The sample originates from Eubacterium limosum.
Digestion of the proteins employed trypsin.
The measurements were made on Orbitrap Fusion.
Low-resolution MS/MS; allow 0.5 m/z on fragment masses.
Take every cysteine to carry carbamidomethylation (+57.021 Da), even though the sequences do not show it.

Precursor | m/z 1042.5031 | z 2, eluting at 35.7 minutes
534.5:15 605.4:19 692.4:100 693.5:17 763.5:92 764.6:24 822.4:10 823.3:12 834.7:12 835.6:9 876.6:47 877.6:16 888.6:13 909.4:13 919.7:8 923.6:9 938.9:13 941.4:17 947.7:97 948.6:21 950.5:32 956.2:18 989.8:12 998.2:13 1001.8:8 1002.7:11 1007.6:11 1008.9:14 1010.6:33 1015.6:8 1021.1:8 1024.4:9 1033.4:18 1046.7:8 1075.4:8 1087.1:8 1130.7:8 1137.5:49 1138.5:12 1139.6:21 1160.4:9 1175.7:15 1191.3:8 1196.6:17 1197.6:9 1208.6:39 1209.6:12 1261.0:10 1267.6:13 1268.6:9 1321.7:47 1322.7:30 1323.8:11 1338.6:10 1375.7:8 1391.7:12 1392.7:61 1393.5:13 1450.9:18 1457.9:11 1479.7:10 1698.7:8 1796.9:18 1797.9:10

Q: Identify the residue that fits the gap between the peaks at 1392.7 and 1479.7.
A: Delta = 87.0; match: serine (S) (residue mass 87.0).

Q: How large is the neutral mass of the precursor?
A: 2082.992 Da. Working: subtract the proton mass 1.00728 from the m/z, then multiply by 2.

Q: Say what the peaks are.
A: y(4) at 534.5; y(5) +A at 605.4; y(6) +S at 692.4; y(7) +A at 763.5; y(8) +L at 876.6; y(9) +A at 947.7; y(10) +V at 1046.7; y(11) +E at 1175.7; y(13) +QM[Oxidation] at 1450.9; y(16)(2+) +CCE at 950.5; b(7) at 909.4; b(9) +EV at 1137.5; b(10) +A at 1208.6; b(11) +L at 1321.7; b(12) +A at 1392.7; b(13) +S at 1479.7; b(16) +AFV at 1796.9; b(12)-NH3 at 1375.7; y(6) M+1 at 693.5; y(7) M+1 at 764.6; y(8) M+1 at 877.6; y(9) M+1 at 948.6; b(9) M+1 at 1138.5; b(10) M+1 at 1209.6; b(12) M+1 at 1393.5; b(16) M+1 at 1797.9

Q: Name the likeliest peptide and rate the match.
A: {"IACCEQM[Oxidation]EVALASAFVLR": "very strong, 99%"}

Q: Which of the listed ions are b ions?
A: b7, b9, b10, b11, b12, b13 and b16.

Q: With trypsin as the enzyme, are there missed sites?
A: Missed cleavages: none.

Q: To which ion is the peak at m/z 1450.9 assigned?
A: The signal at m/z 1450.9 is annotated y(13): the last 13 residues (QMEVALASAFVLR), charge 1+.